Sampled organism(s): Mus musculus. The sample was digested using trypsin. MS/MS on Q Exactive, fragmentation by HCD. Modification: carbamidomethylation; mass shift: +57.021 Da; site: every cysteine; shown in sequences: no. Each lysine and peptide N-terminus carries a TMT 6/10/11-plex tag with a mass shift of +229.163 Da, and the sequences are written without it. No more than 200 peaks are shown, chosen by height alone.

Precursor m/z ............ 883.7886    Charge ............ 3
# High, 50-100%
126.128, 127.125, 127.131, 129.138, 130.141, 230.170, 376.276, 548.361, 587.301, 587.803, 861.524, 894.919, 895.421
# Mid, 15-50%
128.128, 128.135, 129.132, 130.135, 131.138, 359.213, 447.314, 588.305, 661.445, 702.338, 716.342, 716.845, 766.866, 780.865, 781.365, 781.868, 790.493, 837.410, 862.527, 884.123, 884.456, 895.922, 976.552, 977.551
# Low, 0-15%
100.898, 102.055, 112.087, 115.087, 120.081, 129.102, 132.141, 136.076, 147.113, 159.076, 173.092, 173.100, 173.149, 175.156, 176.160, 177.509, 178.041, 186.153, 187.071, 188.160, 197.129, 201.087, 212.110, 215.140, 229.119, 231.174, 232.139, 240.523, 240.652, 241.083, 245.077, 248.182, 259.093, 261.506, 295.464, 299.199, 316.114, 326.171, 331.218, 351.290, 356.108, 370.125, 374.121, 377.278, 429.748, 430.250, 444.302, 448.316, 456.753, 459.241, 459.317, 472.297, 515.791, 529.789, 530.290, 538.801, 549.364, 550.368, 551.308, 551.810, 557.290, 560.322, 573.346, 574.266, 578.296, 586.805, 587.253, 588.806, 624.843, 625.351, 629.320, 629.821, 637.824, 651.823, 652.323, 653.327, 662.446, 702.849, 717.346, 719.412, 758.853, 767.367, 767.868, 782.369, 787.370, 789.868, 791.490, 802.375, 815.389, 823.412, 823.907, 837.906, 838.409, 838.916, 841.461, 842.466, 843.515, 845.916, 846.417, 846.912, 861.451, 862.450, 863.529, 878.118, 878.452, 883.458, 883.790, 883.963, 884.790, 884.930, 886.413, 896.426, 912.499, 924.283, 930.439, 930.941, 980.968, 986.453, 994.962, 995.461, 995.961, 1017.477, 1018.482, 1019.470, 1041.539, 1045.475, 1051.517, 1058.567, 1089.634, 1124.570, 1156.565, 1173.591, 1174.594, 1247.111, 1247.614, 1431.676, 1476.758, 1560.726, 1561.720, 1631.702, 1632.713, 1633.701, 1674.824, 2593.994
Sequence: ELTERAEDEEEIN(+0.98)AELTAK
Reliability: very high
Mods: deamidation on N13; Theoretical neutral mass: 2648.3434 Da; Error: +0.2 ppm; Intensity explained: 85%; Backbone bonds with an ion: 16 of 18; Taxon: Mus musculus; Order not fixed by the main ion series: E4-R5, A6-E7
What each peak is:
m/z 587.301: b(8)^2
m/z 861.524: y(6)
m/z 230.170: whole tag
m/z 376.276: y(1)
m/z 895.421: b(13)^2+i
m/z 130.141: reporter
m/z 126.128: reporter
m/z 548.361: y(3)
m/z 894.919: b(13)^2
m/z 129.138: reporter
m/z 127.131: reporter
m/z 587.803: b(8)^2+i
m/z 127.125: reporter
m/z 780.865: b(11)^2
m/z 447.314: y(2)
m/z 128.135: reporter
m/z 130.135: reporter
m/z 862.527: y(6)+i
m/z 131.138: reporter
m/z 895.922: b(13)^2+2i
m/z 129.132: reporter
m/z 781.365: b(11)^2+i
m/z 661.445: y(4)
m/z 716.342: b(10)^2
m/z 976.552: y(7)
m/z 359.213: b(1)
m/z 128.128: reporter
m/z 884.123: p^3+i
m/z 884.456: p^3+2i
m/z 716.845: b(10)^2+i
m/z 977.551: y(7)+i
m/z 781.868: b(11)^2+2i
m/z 790.493: y(5)
m/z 588.305: b(8)^2+2i
m/z 837.410: b(12)^2
m/z 159.076: int. N(+0.98)A-28
m/z 651.823: b(9)^2
m/z 549.364: y(3)+i
m/z 529.789: b(7)^2
m/z 652.323: b(9)^2+i
m/z 472.297: b(2)
m/z 662.446: y(4)+i
m/z 717.346: b(10)^2+2i
m/z 102.055: E immonium
m/z 863.529: y(6)+2i
m/z 883.790: p^3
m/z 530.290: b(7)^2+i
m/z 837.906: b(12)^2+i
m/z 841.461: b(5)-17
m/z 331.218: a(1)
m/z 930.439: b(14)^2
m/z 377.278: y(1)+i
m/z 896.426: b(13)^2+3i
m/z 429.748: b(5)^2
m/z 316.114: int. AED
m/z 884.790: p^3+3i
m/z 573.346: b(3)
m/z 245.077: int. ED
m/z 838.409: b(12)^2+2i
m/z 791.490: y(5)+i
m/z 878.118: p-17^3
m/z 1173.591: b(8)
m/z 986.453: b(15)-17^2
m/z 231.174: whole tag+i
m/z 782.369: b(11)^2+3i
m/z 430.250: b(5)^2+i
m/z 448.316: y(2)+i
m/z 1089.634: y(8)
m/z 1041.539: b(7)-17
m/z 912.499: b(6)-17
m/z 930.941: b(14)^2+i
m/z 1560.726: b(11)
m/z 187.071: int. N(+0.98)A
m/z 1156.565: b(8)-17
m/z 456.753: b(6)-17^2
m/z 112.087: R-17 immonium
m/z 878.452: p-17^3+i
m/z 886.413: b(13)-17^2
m/z 1431.676: b(10)
m/z 201.087: int. AE
m/z 444.302: a(2)
m/z 842.466: b(5)-17+i
m/z 259.093: int. EE
m/z 843.515: y(6)-18
m/z 1476.758: y(11)
m/z 994.962: b(15)^2
m/z 173.092: int. TA
m/z 578.296: b(8)-18^2
m/z 215.140: int. LT
m/z 1174.594: b(8)+i
m/z 588.806: b(8)^2+3i
m/z 241.083: int. EE-18
m/z 550.368: y(3)+2i
m/z 1058.567: b(7)
m/z 838.916: b(12)^2+3i
m/z 132.141: reporter+i
m/z 229.119: int. IN(+0.98)
m/z 197.129: int. LT-18
m/z 374.121: int. EDE
m/z 356.108: int. EDE-18